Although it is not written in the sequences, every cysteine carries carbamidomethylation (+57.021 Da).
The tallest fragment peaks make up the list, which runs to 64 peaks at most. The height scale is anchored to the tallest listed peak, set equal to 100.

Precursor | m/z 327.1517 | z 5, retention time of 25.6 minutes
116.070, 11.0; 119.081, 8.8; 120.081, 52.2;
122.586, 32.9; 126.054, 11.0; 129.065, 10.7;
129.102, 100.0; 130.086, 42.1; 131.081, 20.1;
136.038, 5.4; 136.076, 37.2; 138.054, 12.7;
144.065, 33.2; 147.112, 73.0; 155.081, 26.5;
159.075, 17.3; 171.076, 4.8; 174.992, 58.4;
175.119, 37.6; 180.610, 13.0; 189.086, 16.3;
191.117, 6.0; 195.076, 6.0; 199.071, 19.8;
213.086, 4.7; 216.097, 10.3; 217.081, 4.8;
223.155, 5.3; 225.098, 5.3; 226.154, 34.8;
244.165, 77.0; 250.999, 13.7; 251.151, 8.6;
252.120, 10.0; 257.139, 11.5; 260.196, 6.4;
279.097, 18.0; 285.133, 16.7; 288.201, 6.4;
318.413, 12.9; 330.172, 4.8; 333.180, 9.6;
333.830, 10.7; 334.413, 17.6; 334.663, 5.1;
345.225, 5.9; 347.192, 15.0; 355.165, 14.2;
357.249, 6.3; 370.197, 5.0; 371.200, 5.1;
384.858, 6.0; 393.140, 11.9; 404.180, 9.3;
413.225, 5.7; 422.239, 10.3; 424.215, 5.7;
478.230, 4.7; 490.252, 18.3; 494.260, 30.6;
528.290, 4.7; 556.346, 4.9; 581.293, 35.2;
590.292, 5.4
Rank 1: DTQAM[Oxidation]KEM[Oxidation]HFHPK 99%
Calculated monoisotopic mass: 1630.7232 Da
Mass error: -0.7 ppm
Intensity explained: 41%
Order not fixed by the main ion series: D1-T2, Q3-M8
Ion assignments:
y1	147.112
y2	244.165
y2++	122.586
y3++	191.117
y4	528.290
y5++	333.180
b2	217.081
y1-H2O	129.102
y1-NH3	130.086
y2-H2O	226.154
b2-H2O	199.071
a2	189.086
immonium F	120.081

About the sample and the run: Species: Mus musculus. Experimental condition: treatment: proximity labeling with Lamp1 bait. Protease used: trypsin. Spectra were acquired by HCD fragmentation; the instrument was Q Exactive.